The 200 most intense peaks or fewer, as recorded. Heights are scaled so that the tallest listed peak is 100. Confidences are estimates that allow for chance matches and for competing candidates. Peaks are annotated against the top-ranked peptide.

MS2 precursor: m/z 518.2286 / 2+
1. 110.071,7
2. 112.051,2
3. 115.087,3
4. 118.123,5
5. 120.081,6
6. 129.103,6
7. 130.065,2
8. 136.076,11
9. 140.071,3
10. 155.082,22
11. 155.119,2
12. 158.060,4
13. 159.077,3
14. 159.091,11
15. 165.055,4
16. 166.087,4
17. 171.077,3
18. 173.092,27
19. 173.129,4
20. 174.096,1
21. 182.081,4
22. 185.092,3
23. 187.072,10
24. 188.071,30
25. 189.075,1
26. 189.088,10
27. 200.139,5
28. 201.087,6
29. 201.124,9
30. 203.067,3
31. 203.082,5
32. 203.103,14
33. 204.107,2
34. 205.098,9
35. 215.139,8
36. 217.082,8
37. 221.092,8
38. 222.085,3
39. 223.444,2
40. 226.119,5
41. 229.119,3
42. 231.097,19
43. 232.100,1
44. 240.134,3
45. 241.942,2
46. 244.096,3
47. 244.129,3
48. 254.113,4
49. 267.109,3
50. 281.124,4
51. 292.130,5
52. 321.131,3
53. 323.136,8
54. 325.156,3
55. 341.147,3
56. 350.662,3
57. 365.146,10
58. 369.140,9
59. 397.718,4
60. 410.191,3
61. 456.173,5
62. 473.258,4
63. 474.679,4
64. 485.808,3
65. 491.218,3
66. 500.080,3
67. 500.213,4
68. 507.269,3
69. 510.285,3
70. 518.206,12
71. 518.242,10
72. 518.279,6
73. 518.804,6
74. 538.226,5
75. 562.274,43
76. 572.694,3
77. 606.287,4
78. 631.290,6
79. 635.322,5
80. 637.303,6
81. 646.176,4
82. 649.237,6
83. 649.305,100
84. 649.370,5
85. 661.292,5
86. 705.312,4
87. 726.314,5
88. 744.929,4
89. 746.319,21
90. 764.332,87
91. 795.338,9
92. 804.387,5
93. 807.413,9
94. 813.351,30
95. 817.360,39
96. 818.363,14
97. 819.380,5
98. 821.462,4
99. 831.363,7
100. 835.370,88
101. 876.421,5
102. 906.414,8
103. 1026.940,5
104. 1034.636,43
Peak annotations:
159.077,internal-AD-CO
159.091,immonium W
173.092,a2
174.096,a2 iso1
187.072,internal-AD
201.087,b2
203.067,internal-DS
205.098,y1
244.129,a3
254.113,b3-H2O
292.130,y2
325.156,y6++
369.140,b4-H2O
456.173,b5-H2O
562.274,y5
631.290,y6-H2O
649.305,y6
726.314,b8-H2O
746.319,y7-H2O
764.332,y7
813.351,b9-H2O
817.360,y8-H2O
818.363,y8-H2O iso1
831.363,b9
835.370,y8
906.414,y9
Putative IDs:
- EAADSGRGSW (confidence 99%)
Precursor mass error: +0.9 ppm | Explained intensity: 53% | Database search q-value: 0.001 | Taxon: Homo sapiens

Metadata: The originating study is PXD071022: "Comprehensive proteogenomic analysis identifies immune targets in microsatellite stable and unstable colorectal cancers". The sample comes from Homo sapiens. Enzyme field: none; sample not digested. Measured on Orbitrap Ascend.